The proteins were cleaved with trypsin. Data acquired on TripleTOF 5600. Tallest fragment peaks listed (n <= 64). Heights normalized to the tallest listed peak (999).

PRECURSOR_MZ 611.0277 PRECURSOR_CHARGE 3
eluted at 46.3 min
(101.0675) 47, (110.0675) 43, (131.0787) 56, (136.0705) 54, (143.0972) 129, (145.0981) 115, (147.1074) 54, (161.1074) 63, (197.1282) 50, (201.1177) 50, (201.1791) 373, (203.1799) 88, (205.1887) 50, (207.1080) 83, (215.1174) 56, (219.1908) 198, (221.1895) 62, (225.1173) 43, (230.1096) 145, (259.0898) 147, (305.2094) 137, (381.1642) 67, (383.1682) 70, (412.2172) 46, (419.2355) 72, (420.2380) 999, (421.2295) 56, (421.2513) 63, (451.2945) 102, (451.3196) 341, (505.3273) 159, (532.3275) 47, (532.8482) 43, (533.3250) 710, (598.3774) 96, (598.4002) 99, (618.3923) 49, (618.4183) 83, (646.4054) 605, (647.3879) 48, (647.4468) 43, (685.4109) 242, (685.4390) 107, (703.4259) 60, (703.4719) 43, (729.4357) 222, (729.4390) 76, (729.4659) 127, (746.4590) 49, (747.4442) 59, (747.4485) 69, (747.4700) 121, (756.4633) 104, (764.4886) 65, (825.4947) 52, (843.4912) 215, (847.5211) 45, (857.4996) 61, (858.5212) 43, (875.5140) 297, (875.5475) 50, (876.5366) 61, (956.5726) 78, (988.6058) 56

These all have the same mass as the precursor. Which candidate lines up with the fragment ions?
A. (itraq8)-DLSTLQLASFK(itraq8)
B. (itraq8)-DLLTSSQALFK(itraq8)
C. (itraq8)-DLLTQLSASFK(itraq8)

The answer is (itraq8)-DLLTQLSASFK(itraq8), option C.

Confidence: very strong
Ion assignments: 420.24: b1; 451.32: y1; 505.33: a2; 533.33: b2; 598.38: y2; 618.42: a3; 646.41: b3; 685.41: y3; 729.44: b4-H2O; 747.45: b4; 756.46: y4; 843.49: y5; 847.52: a5; 857.50: b5-H2O; 875.51: b5; 956.57: y6; 988.61: b6